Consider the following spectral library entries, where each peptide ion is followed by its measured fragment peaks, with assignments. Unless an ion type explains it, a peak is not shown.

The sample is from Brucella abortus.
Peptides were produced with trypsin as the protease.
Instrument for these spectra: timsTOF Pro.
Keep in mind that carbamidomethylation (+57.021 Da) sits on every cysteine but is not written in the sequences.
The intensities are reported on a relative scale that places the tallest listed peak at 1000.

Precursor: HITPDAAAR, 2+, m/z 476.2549
- [814.444,523] y8
- [706.355,81] b7
- [701.358,1000] y7
- [684.320,32] y7-17
- [683.351,42] y7-18
- [600.311,684] y6
- [583.285,150] y6-17
- [564.268,32] b5
- [486.236,38] y5-17
- [388.230,253] y4
- [385.175,42] int TPDA
- [380.196,126] b8-18^2
- [371.204,54] y4-17
- [355.161,80] int PDAA
- [352.199,38] b3
- [300.657,114] y6^2
- [291.649,80] y6-18^2
- [251.150,44] b2
How sure: very high

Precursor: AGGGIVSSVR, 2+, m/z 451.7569
- [831.465,126] y9
- [813.445,53] y9-18
- [774.453,257] y8
- [717.425,263] y7
- [660.408,242] y6
- [547.320,1000] y5
- [529.307,26] y5-18
- [448.248,567] y4
- [361.217,103] y3
- [344.194,43] y3-17
How sure: very high

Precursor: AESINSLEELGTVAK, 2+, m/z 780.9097
- [1160.612,237] y11
- [1143.585,64] y11-17
- [1046.573,710] y10
- [959.541,615] y9
- [846.455,1000] y8
- [826.390,135] b8-18
- [771.898,164] parent-18^2
- [736.878,57] y14-17^2
- [717.411,309] y7
- [715.360,200] b7
- [697.359,74] b7-18
- [602.280,115] b6
- [588.370,296] y6
- [585.251,126] b6-17
- [584.270,227] b6-18
- [574.284,203] a6
- [515.240,87] b5
- [498.214,104] b5-17
- [475.289,488] y5
- [418.268,121] y4
- [401.203,312] b4
- [383.194,354] b4-18
- [373.208,184] a4
- [315.166,89] int SIN
- [288.115,377] b3
- [270.108,462] b3-18
- [218.149,125] y2
- [201.084,189] b2
How sure: very high

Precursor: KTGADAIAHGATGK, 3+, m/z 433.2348
- [1068.550,150] y12
- [940.477,405] y10
- [825.469,366] y9
- [754.421,243] y8
- [657.354,355] b7
- [641.340,1000] y7
- [623.332,144] y7-18
- [585.304,261] y13^2
- [570.301,959] y6
- [544.277,372] b6
- [534.771,144] y12^2
- [527.247,150] b6-17
- [427.232,150] parent-18^3
- [244.091,240] int GAD
How sure: very high

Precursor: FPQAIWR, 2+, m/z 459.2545
- [770.429,1000] y6
- [673.378,772] y5
- [656.350,412] y5-17
- [545.321,800] y4
- [474.280,139] y3
- [457.256,85] y3-17
- [444.228,46] b4
- [377.208,121] y6-17^2
- [361.198,38] y2
- [344.174,51] y2-17
- [297.153,51] int PQA
How sure: very high